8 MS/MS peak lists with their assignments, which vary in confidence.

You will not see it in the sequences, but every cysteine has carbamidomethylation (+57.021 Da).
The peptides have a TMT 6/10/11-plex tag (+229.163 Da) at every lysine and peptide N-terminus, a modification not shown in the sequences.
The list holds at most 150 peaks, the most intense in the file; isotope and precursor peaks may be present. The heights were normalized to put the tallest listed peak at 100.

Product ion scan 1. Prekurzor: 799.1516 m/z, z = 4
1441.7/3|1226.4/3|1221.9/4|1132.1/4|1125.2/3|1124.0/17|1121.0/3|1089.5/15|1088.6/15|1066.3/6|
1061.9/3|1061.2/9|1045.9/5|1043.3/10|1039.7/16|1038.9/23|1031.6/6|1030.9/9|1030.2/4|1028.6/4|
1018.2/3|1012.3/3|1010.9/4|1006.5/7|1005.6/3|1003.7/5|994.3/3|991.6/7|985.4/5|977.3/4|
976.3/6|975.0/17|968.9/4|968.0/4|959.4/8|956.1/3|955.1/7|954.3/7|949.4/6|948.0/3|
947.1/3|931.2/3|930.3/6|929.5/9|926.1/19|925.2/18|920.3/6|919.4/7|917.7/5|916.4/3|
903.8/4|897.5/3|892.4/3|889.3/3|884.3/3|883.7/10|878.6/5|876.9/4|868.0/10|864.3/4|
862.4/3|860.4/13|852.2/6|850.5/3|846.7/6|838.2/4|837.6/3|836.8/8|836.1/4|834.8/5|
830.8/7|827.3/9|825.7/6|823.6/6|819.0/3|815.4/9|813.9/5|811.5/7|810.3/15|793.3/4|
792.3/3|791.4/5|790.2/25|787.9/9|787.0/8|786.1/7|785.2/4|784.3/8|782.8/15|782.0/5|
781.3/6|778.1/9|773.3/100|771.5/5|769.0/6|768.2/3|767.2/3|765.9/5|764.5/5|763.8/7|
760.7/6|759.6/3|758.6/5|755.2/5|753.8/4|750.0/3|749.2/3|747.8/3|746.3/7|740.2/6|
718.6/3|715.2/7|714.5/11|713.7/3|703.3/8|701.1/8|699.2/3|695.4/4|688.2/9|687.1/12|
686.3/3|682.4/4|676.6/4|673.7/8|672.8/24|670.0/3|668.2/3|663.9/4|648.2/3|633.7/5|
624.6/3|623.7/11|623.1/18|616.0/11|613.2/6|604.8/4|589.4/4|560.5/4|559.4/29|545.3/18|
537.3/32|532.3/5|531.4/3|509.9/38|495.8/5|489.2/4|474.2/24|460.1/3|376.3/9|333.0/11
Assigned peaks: y3 at 333.0; y5 at 545.3; y6 at 616.0; y7 at 687.1; y16^2 at 925.2; y17^2 at 975.0; y18^2 at 1038.9; y19^2 at 1088.6; y20^2 at 1124.0; b5 at 810.3; b6^2 at 474.2; b7^2 at 509.9; b8^2 at 559.4; b9^2 at 623.1; b10^2 at 672.8; b20^3 at 860.4; b21^3 at 883.7; b6-18 at 929.5; b5 13C at 811.5
Candidate: GFFTQHAVQVFNSYIQCHLAAPDGTR
Probability correct: 99%
PTMs: only the fixed ones
Chemical formula: C141[13C]4H214N39[15N]O40S
Bond coverage: 10 of 25
Species: Mus musculus

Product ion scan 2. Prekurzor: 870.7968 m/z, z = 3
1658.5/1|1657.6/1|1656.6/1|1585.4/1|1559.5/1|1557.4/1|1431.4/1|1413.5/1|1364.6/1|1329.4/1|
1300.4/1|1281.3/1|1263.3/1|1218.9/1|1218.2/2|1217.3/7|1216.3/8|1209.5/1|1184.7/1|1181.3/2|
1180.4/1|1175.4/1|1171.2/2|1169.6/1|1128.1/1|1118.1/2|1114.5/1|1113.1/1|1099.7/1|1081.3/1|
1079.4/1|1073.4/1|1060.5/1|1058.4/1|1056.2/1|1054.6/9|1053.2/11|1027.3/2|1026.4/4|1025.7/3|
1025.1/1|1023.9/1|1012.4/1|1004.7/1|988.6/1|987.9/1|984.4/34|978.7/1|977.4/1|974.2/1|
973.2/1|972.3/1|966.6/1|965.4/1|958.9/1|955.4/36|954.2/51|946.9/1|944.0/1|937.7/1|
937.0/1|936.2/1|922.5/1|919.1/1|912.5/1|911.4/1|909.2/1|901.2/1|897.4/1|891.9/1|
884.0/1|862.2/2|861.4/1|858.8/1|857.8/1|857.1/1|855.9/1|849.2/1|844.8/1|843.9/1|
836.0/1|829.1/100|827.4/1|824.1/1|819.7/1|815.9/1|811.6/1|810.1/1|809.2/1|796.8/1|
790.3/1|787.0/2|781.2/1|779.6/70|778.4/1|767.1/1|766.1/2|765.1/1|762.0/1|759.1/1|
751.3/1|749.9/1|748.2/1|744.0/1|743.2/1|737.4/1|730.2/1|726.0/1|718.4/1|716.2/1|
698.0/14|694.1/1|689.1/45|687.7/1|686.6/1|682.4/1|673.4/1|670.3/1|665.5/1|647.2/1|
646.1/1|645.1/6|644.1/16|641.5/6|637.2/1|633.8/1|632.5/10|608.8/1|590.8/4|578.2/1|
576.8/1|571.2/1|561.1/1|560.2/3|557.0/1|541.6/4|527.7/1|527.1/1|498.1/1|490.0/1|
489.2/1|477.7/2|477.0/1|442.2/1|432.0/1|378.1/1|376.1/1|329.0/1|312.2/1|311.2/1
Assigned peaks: y6 at 644.1; y9 at 954.2; y10 at 1053.2; y11 at 1216.3; b5 at 766.1; b8^2 at 541.6; b9^2 at 590.8; b11^2 at 698.0; b12^2 at 779.6; b13^2 at 829.1; b16^2 at 984.4; y6 13C at 645.1; b5 13C at 767.1; y9 13C at 955.4; y11 13C at 1217.3
Candidate: ASSQYPFAVTLYVPNVPEGSVR
Probability correct: 90%
PTMs: only the fixed ones
Chemical formula: C117[13C]4H185N28[15N]O35
Bond coverage: 7 of 21
Species: Mus musculus

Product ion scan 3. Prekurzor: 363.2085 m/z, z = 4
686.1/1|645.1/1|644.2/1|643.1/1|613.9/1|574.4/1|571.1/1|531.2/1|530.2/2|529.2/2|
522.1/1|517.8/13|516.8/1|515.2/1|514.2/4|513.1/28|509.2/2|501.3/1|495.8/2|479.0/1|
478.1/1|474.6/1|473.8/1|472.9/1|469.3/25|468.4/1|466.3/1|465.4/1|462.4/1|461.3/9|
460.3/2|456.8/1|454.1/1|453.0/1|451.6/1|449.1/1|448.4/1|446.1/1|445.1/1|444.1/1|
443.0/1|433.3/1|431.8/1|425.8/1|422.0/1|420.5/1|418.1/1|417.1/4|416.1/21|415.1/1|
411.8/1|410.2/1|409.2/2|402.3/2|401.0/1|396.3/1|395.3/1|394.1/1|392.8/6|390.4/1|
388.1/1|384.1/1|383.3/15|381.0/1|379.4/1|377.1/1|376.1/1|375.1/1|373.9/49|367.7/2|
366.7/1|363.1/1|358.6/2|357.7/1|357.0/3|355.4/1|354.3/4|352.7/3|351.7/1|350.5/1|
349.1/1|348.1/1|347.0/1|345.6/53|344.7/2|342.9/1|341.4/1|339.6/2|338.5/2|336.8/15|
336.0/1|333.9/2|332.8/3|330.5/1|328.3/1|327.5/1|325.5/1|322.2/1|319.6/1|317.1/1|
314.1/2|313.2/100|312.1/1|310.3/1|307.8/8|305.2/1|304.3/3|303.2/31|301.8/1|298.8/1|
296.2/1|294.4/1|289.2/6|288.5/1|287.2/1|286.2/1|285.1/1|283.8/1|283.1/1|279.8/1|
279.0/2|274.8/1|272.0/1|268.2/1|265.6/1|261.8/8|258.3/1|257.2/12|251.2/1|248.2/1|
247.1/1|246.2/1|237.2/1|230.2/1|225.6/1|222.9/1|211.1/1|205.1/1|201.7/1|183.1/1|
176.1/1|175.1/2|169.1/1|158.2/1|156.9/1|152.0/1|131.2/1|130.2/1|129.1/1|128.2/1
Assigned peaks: y3 at 303.2; y5 at 513.1; y5^2 at 257.2; y7^2 at 392.8; y8^2 at 461.3; y8^3 at 307.8; b3 at 529.2; b6^2 at 469.3; b6^3 at 313.2; b8^3 at 383.3; y9^3 or b7^3 at 345.6; y4 or b2 at 416.1; y9^2 or b7^2 at 517.8; y5 13C at 514.2
Candidate: GELHRDPLGAR
Probability correct: 99%
PTMs: only the fixed ones
Chemical formula: C59[13C]4H105N20[15N]O18
Bond coverage: 4 of 10
Species: Mus musculus

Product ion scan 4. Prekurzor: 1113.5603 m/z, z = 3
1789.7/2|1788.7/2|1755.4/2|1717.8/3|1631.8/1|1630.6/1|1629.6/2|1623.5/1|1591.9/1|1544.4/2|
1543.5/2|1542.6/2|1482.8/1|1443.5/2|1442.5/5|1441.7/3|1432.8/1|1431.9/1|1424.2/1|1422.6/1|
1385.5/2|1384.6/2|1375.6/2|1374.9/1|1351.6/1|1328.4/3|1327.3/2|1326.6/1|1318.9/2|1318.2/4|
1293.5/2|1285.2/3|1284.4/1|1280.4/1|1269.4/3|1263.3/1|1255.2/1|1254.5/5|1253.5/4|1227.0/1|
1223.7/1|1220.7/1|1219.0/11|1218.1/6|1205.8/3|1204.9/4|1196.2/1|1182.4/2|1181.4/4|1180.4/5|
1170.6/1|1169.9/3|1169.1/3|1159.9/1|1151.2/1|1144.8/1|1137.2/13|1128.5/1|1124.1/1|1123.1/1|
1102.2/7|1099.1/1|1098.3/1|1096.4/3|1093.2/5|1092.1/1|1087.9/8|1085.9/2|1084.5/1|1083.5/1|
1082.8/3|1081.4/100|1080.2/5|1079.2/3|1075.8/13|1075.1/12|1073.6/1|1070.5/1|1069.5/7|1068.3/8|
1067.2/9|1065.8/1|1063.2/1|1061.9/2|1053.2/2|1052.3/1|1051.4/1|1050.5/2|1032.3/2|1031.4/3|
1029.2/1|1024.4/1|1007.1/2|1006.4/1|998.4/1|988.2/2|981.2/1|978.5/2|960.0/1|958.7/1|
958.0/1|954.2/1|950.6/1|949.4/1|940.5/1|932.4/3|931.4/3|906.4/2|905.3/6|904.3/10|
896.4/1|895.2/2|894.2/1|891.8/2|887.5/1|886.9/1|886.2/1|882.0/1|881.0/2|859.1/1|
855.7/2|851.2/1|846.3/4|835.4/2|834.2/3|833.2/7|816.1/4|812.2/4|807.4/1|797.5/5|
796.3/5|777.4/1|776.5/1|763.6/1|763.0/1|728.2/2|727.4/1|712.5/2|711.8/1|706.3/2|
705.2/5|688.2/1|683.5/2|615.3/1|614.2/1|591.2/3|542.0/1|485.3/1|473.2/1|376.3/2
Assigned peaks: y3 at 591.2; y4 at 705.2; y5 at 833.2; y6 at 904.3; y7 at 1067.2; y10 at 1384.6; y11 at 1441.7; y13 at 1629.6; b20^2 at 1218.1; b21^2 at 1253.5; b5-18 at 796.3; b13-18^2 at 846.3; b18-98^2 at 1031.4; b20-98^2 at 1169.1; b21-98^2 at 1204.9; y4 13C at 706.3; y5 13C at 834.2; y6 13C at 905.3; y7 13C at 1068.3; y10 13C at 1385.5; y13 13C at 1630.6
Candidate: RVESIS[Phospho]AQLEEASSTGGFLYAQNNTK
Probability correct: 30%
Other contenders: RVES[Phospho]ISAQLEEASSTGGFLYAQNNTK 25%; RVESISAQLEEAS[Phospho]STGGFLYAQNNTK 20%; RVESISAQLEEASS[Phospho]TGGFLYAQNNTK 15%
These differ only in where the modification sits.
Species: Mus musculus

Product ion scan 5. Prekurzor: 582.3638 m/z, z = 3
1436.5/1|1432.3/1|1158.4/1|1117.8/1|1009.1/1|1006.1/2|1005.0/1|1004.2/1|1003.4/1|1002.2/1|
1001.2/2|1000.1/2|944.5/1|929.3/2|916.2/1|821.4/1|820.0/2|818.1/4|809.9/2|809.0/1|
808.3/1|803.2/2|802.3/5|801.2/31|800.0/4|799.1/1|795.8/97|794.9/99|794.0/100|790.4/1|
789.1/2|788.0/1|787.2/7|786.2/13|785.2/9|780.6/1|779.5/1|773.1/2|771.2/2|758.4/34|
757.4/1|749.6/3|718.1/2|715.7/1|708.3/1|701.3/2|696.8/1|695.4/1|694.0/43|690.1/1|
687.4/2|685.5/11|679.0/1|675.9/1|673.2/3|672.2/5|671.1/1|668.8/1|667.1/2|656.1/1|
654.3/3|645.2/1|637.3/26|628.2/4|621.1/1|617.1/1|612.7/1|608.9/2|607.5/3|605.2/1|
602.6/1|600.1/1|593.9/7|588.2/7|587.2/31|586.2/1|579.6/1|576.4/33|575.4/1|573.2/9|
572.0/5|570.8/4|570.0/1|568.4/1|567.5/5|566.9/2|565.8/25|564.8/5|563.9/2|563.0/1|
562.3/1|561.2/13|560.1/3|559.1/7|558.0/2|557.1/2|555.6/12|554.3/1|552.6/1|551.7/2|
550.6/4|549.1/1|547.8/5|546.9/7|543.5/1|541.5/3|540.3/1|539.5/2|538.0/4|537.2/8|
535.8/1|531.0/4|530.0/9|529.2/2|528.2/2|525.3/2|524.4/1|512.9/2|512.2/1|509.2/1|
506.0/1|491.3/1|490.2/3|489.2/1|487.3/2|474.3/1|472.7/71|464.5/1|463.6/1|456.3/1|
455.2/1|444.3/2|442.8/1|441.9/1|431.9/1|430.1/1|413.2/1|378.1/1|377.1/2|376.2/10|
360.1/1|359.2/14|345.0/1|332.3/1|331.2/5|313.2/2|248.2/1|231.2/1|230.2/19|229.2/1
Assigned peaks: y1 at 376.2; y2 at 490.2; y3 at 587.2; y4^2 at 472.7; y5^2 at 537.2; y6^2 at 593.9; y7^2 at 637.3; y8^2 at 694.0; b1 at 359.2; b3 at 559.1; b5 at 801.2; b8^2 at 685.5; b4-18 at 654.3; b6-18^2 at 570.8; a1 at 331.2; a2 at 444.3; p-18^3 at 576.4; b1 13C at 360.1; y1 13C at 377.1; y2 13C at 491.3; b3 13C at 560.1; y3 13C at 588.2; b5 13C at 802.3
Candidate: ELSIEKPNK
Probability correct: 99%
PTMs: only the fixed ones
Chemical formula: C70[13C]12H140N15[15N]3O22
Bond coverage: 8 of 8

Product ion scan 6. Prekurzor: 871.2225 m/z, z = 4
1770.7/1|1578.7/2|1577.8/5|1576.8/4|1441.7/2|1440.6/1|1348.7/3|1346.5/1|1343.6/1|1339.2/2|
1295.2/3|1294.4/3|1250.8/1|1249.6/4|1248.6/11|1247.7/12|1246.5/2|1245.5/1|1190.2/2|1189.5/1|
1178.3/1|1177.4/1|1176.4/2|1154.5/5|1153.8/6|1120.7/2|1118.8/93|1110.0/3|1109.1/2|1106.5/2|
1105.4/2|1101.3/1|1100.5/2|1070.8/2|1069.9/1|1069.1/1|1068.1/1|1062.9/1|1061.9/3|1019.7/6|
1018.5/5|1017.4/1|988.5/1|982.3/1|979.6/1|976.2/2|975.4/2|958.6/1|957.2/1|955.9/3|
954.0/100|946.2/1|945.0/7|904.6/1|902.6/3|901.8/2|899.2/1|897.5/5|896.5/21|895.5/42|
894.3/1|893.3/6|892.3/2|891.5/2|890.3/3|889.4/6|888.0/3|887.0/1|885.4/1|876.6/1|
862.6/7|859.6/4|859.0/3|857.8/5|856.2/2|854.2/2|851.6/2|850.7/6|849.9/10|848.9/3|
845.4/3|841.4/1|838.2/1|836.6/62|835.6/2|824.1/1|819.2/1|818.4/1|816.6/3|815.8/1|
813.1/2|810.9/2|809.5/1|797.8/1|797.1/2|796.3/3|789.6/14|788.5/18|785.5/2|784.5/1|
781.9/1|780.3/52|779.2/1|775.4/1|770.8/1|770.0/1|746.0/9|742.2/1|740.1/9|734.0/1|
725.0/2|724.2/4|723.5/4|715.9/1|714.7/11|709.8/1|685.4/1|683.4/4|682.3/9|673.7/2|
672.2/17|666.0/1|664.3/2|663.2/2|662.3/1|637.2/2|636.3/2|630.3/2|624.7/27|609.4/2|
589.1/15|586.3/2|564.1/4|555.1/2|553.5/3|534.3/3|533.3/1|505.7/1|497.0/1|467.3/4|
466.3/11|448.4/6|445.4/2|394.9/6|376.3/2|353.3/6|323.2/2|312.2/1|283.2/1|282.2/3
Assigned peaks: y4 at 466.3; y7 at 788.5; y8 at 889.4; y9 at 1018.5; y12^2 at 672.2; y15^2 at 813.1; b4 at 683.4; b5 at 796.3; b6 at 895.5; b9^2 at 589.1; b10 at 1247.7; b10^2 at 624.7; b13 at 1576.8; y4 13C at 467.3; y8 13C at 890.3; b6 13C at 896.5; b10 13C at 1248.6
Candidate: LQDPLVPIAAPTMPPSGPQPNLETPPQPPPR
Probability correct: 99%
PTMs: only the fixed ones
Chemical formula: C155[13C]4H254N39[15N]O45S
Bond coverage: 12 of 30
Species: Mus musculus

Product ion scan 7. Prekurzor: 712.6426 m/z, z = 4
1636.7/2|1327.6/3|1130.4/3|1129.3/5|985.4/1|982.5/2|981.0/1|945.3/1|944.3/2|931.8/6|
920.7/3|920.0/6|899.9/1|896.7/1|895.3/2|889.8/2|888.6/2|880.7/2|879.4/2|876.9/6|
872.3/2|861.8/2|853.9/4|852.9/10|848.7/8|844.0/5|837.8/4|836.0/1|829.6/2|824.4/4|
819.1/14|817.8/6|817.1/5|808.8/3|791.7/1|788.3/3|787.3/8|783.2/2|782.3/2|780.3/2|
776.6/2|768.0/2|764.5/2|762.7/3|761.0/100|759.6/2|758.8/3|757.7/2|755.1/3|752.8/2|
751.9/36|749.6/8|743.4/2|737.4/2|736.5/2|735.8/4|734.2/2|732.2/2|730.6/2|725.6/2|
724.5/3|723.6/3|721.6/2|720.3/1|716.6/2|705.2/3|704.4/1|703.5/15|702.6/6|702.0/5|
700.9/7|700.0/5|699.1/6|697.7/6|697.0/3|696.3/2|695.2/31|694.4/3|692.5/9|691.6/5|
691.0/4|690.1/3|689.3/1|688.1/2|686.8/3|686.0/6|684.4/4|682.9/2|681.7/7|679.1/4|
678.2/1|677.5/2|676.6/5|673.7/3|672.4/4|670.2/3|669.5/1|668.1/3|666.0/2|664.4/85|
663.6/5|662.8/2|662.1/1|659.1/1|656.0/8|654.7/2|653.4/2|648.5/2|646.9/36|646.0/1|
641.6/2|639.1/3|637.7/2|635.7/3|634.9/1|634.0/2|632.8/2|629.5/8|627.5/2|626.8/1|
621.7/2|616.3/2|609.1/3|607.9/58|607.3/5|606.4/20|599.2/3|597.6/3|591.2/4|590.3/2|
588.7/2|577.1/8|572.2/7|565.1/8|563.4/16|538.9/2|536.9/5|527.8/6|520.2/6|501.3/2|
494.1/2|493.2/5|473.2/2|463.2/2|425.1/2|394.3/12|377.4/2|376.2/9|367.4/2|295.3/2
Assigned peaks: y4 at 520.2; y7 at 787.3; y7^2 at 394.3; y11^2 at 606.4; y12^2 at 662.8; y14^2 at 761.0; y16^2 at 852.9; y17^2 at 888.6; b3 at 501.3; b5 at 743.4; b10^2 at 607.9; b11^2 at 664.4; b14^2 at 819.1; y13-18^2 at 703.5; y14-18^2 at 751.9; y7 13C at 788.3
Candidate: ASILEEISAALPVLPPTEPLGGCQR
Probability correct: 99%
PTMs: only the fixed ones
Chemical formula: C123[13C]4H212N31[15N]O39S
Bond coverage: 10 of 24
Species: Mus musculus

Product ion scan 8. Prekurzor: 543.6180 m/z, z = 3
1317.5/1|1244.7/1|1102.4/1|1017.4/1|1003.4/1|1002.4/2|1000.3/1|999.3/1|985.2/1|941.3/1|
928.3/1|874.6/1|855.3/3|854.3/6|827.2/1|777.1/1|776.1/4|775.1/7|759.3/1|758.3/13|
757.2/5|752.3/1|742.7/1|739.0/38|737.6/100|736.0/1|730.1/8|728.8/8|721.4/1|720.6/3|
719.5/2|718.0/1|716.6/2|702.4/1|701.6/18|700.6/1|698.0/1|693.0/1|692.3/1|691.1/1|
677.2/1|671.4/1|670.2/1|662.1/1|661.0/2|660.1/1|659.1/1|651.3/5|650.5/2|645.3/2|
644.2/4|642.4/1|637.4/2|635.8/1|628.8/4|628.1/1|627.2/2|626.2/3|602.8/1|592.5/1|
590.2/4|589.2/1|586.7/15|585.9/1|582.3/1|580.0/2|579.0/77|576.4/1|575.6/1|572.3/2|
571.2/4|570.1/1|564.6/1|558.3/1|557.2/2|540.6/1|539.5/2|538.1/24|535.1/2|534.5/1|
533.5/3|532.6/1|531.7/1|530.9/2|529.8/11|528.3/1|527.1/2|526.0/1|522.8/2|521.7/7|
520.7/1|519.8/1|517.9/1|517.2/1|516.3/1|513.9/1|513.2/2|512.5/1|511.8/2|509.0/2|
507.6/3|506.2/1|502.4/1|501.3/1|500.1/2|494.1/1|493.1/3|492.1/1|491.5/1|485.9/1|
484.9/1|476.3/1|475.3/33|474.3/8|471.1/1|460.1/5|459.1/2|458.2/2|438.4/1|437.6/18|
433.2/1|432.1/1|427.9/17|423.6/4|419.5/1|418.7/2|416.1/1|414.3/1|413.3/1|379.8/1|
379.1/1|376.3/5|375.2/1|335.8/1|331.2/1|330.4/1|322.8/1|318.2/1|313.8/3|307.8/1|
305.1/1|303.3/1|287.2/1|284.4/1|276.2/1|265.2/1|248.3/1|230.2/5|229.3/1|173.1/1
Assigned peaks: y4 at 500.1; y5 at 571.2; y9^2 at 493.1; y11^2 at 586.7; b3 at 557.2; b4 at 644.2; b5 at 775.1; b8^2 at 529.8; b4-18 at 626.2; b5-17 at 758.3; y8^2 or b6-18^2 at 427.9; y4 13C at 501.3; b3 13C at 558.3; y5 13C at 572.3; b4 13C at 645.3; b5-17 13C at 759.3; b5 13C at 776.1
Candidate: NNVSMPSVASHTR
Probability correct: 98%
PTMs: only the fixed ones
Chemical formula: C64[13C]4H114N21[15N]O22S
Bond coverage: 6 of 12
Species: Mus musculus

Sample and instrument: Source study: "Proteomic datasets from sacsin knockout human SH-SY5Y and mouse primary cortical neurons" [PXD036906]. The sample under study is from Mus musculus. Enzymatic digestion was performed using trypsin. Fragmentation | CID. Fragments were measured at unit resolution, so match them within 0.5 m/z.